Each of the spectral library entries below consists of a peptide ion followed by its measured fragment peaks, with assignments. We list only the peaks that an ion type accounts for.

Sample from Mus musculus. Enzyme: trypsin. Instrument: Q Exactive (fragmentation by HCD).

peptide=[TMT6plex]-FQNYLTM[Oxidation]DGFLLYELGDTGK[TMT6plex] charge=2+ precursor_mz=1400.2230
120.0812 13 imm(F)
136.0759 10 imm(Y)
230.1705 100 tag ion
243.1093 5 QN internal
318.1819 2 GFL internal
320.1239 2 DGF internal
349.2437 17 a1
376.2763 18 y1
377.2390 28 b1
433.2979 22 y2
477.3025 8 a2
505.2978 25 b2
534.3459 52 y3
591.3457 10 a3
619.3412 35 b3
649.3711 6 y4
706.3942 18 y5
754.4091 29 a4
782.4046 31 b4
819.4764 17 y6
867.4899 5 a5
895.4868 19 b5
930.5089 2 y7-H2O
948.5228 7 y7
996.5355 6 b6
1111.5834 6 y8
1194.6021 8 b8-CH4SO
1224.6776 2 y9
1337.7438 2 y10
1541.8431 6 y12
Conf.: 99%

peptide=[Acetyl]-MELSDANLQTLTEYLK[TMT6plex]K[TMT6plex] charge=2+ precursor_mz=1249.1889
102.0554 24 imm(E)
104.0534 18 imm(M)
146.0635 35 a1
174.0584 85 b1
183.1131 5 LS-H2O internal
186.0877 7 AN internal
187.0714 4 DA internal
197.1286 12 TL-H2O internal
201.1236 5 LS internal
203.0666 9 SD internal
215.1391 10 TL internal
225.1235 13 EL-H2O internal
228.1344 4 NL internal
230.1703 57 tag ion
243.1337 7 EL internal
274.1035 7 SDA internal
298.1393 5 LSD-H2O internal
299.1718 5 ANL internal
301.1140 5 DAN internal
303.1009 100 b2
316.1504 3 LSD internal
376.2758 43 y1
387.1875 5 LSDA internal
388.1484 5 SDAN internal
388.1897 16 a3
416.1852 51 b3
445.1928 6 ELSD internal
485.2068 12 b4-H2O
503.2163 11 b4
600.2333 9 b5-H2O
618.2430 7 b5
671.2694 4 b6-H2O
689.2820 7 b6
733.5334 21 y2
846.6181 13 y3
916.4099 10 b8
1009.6816 14 y4
1138.7246 6 y5
1239.7717 12 y6
1352.8485 4 y7
1453.9000 7 y8
1581.9674 3 y9
Conf.: 99%